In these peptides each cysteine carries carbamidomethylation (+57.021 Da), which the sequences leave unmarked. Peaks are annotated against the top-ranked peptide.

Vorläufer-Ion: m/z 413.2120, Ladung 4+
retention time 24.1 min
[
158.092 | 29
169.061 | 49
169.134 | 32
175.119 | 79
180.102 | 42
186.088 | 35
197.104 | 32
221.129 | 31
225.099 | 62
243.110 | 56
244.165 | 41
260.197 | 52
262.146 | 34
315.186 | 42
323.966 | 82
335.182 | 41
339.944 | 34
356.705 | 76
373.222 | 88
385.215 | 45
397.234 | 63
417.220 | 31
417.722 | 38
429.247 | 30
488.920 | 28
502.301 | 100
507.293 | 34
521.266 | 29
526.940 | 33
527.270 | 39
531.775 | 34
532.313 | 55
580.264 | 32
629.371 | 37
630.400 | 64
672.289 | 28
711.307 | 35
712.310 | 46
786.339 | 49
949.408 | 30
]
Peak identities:
260.20: y2 +IK
502.30: y4 +NQ
630.40: y5 +K
397.23: y6^2 +Y
488.92: y11^3
526.94: y12^3 +N
186.09: b2 +AN
169.06: b2-17
711.31: b6-17
158.09: a2
527.27: y12^3 iso1
Peptide call: ANQREEEYKNQIK (prob. 0.99)
PTMs: none
Elemental formula: C69H112N22O25
Calculated mass: 1648.8169 Da
Precursor mass error: +1.2 ppm
Intensity explained: 29%
Bonds covered: 6 of 12
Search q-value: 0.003
Neutral mass: 1648.819 Da

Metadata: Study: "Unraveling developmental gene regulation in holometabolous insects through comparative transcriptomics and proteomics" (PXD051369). The specimen is from Bombyx mori. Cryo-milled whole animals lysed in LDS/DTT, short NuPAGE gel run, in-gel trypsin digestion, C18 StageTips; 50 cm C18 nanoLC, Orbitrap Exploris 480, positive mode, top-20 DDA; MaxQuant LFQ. Sample conditions: material: whole animal; time: pupa, day 3 post-pupation; stage: pupa. Proteolytic enzyme: trypsin. For these measurements the instrument was Orbitrap Exploris 480 and fragmentation was done by HCD.